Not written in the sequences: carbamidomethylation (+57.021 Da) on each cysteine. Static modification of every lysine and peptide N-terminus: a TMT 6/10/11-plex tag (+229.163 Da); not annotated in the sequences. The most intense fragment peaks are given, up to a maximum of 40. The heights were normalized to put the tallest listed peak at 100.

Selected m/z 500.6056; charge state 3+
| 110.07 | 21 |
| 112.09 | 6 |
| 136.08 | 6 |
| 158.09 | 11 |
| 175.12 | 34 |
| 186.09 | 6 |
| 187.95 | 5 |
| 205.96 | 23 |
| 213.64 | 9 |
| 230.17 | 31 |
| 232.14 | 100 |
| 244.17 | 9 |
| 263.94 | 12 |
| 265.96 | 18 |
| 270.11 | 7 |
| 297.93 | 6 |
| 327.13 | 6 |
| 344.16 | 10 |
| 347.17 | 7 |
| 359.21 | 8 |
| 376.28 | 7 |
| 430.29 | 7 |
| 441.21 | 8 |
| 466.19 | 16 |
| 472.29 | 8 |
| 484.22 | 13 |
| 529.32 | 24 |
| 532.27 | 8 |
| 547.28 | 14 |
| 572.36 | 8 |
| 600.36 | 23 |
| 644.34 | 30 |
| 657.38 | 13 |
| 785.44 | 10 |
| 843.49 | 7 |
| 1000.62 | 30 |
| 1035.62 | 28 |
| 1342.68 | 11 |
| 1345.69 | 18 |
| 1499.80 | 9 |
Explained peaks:
- Imm-R-NH3, 112.09
- y1-NH3, 158.09
- y1, 175.12
- internal-GAG, 186.09
- whole tag, 230.17
- y3, 347.17
- b1, 359.21
- b2, 472.29
- b3, 529.32
- y5, 547.28
- a4, 572.36
- b4, 600.36
- y6, 644.34
- b5, 657.38
- b6, 785.44
- p, 1499.80
Candidate peptides:
1. ELGAGQAPSLGDR	firm, 98%
Molecular formula: C60[13C]4H107N18[15N]O22
Theoretical neutral mass: 1498.7943 Da
Mass error: +0.5 ppm
Bond coverage: 10 of 12
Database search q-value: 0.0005
Source protein: Cytochrome P450 2S1 (CYP2S1, Q96SQ9)
Protein positions: 335-347
Protein's organism: Homo sapiens
Measured neutral mass: 1498.795 Da
Residues the ladder does not order: S9-L10, G11-D12

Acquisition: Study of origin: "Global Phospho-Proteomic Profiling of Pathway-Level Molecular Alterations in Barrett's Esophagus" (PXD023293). The sample was taken from Homo sapiens. The sample: material: esophageal biopsy; multiplexed: Barrett's esophagus, paired adjacent normal and non-Barrett's control biopsies. Proteolytic enzyme: trypsin. The instrument was Q Exactive HF-X. The software merged each recognised isotope cluster into one peak at charge 1.